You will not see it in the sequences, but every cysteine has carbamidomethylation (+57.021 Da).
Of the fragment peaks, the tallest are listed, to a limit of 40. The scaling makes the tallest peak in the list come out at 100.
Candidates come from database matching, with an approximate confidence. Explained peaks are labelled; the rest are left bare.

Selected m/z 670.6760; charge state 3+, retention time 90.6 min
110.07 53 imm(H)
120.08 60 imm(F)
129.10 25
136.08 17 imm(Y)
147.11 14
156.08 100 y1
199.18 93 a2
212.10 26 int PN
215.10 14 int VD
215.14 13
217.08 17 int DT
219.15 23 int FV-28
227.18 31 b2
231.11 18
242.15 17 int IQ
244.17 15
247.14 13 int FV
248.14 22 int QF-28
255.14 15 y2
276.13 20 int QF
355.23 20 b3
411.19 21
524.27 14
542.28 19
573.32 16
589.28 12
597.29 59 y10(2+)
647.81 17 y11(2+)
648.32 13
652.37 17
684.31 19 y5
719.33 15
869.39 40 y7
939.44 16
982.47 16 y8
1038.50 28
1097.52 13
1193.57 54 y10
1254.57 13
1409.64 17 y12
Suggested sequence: IIQFVDTPNLGQHEYVH
Reliability: very strong
Elemental formula: C92H136N24O27
Calculated monoisotopic mass: 2009.0007 Da
Error: +2.7 ppm
Explained intensity: 73%
Backbone bonds with an ion: 10 of 16
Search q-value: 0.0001
Species: Bos taurus
Stretches of unproven order: F4-V5, P8-N9, G11-Q12, H13-Y15

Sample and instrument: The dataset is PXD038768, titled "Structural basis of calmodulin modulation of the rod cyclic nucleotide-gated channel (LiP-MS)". In terms of species, the sample is from Bos taurus. Recorded for this sample: material: rod outer segment membranes. For digestion, trypsin was used. Measured on Orbitrap Exploris 480 (HCD).